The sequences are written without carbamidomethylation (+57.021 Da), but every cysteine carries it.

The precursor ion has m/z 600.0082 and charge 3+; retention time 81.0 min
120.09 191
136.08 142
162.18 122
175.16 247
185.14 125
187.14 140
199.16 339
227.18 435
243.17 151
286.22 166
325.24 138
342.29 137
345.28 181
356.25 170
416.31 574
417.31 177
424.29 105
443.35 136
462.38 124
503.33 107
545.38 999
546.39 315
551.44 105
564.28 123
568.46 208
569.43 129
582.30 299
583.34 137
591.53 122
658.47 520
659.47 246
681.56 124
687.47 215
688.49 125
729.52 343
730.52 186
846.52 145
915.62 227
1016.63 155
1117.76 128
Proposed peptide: LLVNQITTGEALEAAVR [firm, 99%]
Formula: C78H136N22O26
Cleavages seen: 11 of 16
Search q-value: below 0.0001
Organism: Toxoplasma gondii
Fragment annotation: 175.16 is y1; 345.28 is y3; 416.31 is y4; 545.38 is y5; 658.47 is y6; 729.52 is y7; 915.62 is y9; 1016.63 is y10; 1117.76 is y11; 227.18 is b2; 568.46 is b5; 681.56 is b6; 199.16 is a2; 417.31 is y4 isotope; 546.39 is y5 isotope; 659.47 is y6 isotope; 730.52 is y7 isotope

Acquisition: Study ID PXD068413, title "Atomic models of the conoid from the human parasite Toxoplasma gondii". organism=Toxoplasma gondii. The digestion used trypsin. Recorded on Orbitrap Eclipse. Fragments were measured at unit resolution, so match them within 0.5 m/z.